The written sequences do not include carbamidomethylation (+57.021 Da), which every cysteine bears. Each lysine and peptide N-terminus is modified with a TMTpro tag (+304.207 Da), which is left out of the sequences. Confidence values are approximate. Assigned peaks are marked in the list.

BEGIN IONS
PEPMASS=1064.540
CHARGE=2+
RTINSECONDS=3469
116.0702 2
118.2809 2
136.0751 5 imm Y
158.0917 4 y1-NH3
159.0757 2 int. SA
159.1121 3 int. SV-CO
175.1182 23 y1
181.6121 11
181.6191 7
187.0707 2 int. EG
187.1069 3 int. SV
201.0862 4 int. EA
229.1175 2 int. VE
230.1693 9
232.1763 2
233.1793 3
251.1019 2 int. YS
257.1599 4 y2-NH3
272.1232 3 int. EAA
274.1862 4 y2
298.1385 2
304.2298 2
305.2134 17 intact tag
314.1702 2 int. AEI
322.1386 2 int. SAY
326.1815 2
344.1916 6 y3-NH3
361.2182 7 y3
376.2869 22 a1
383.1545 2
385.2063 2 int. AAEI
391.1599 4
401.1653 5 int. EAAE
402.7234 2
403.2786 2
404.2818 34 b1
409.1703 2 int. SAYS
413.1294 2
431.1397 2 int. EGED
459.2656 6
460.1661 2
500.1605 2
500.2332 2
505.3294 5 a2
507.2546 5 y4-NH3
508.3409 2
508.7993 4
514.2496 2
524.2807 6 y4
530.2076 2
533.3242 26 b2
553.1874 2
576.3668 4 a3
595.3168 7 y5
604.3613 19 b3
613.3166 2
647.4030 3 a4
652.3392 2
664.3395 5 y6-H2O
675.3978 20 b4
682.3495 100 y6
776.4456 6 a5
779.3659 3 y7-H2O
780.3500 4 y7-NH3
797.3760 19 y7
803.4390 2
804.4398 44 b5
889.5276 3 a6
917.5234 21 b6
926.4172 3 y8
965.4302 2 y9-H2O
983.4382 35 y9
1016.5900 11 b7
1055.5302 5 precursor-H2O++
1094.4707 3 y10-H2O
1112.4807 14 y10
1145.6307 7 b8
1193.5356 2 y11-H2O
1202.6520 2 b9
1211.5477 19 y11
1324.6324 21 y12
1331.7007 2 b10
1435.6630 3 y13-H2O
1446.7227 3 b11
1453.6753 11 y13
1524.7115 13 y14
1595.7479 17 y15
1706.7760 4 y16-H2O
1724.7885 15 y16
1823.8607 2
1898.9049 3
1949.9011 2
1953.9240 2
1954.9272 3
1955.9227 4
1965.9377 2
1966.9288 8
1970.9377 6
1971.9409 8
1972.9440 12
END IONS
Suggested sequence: VEAAEIVEGEDSAYSVR
Assignment confidence: very high
Mods: only the fixed ones
Formula: C85[13C]7H147N21[15N]2O34
Share of listed intensity explained: 83%
Cleavages seen: 16 of 16
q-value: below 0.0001
Organism: Homo sapiens
Measured neutral mass: 2127.065 Da
Order not shown by the fragments: none

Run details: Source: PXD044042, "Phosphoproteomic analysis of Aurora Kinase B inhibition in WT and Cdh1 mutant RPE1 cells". Organism of origin: Homo sapiens. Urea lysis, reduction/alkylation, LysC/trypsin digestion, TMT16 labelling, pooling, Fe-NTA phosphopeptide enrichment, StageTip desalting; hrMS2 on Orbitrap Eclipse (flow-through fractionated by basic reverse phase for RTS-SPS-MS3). Conditions of this sample: strain: RPE1; material: cells; tmt mix: wild type and Cdh1 mutant, barasertib and untreated. enzyme=trypsin. Fragment spectra were generated by HCD and measured on Orbitrap Eclipse.